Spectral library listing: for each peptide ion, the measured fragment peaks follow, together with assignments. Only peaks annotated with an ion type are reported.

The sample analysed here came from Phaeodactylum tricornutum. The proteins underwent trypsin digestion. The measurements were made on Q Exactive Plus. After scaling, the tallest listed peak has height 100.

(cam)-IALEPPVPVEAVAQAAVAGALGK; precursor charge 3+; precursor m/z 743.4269
```text
169.133, 40 (PV-CO internal);
171.113, 6 (b1);
186.122, 7 (y2-H2O);
187.106, 5 (y2-NH3);
197.127, 39 (PV internal);
200.102, 15 (AQ internal);
201.087, 6 (EA internal);
204.133, 26 (y2);
214.154, 54 (a2);
242.149, 100 (b2);
271.138, 8 (AQA internal);
294.180, 81 (PPV internal);
299.172, 15 (VAQ internal);
300.153, 6 (VEA internal);
313.185, 5 (AAVA internal);
317.216, 19 (y3);
326.169, 72 (PVE internal);
340.185, 6 (LEP internal);
355.232, 45 (b3);
370.205, 7 (AVAQ internal);
388.255, 5 (y4);
397.207, 39 (PVEA internal);
445.276, 29 (y5);
484.275, 57 (b4);
490.303, 5 (PPVPV internal);
516.313, 41 (y6);
581.325, 7 (b5);
615.377, 18 (y7);
619.342, 16 (y14-H2O(2+));
686.415, 30 (y8);
757.454, 16 (y9);
777.448, 19 (b7);
868.480, 5 (y10-NH3);
885.514, 18 (y10);
956.549, 38 (y11);
1055.623, 6 (y12);
1255.683, 5 (y14)
```
Probability correct: 0.90

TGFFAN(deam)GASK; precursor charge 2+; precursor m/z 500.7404
```text
141.065, 14 (b2-H2O);
147.113, 31 (y1);
159.076, 37 (b2);
234.144, 21 (y2);
306.144, 32 (b3);
362.203, 38 (y4);
477.229, 72 (y5);
548.266, 100 (y6);
695.334, 94 (y7);
842.402, 22 (y8);
899.426, 14 (y9)
```
Probability correct: 0.99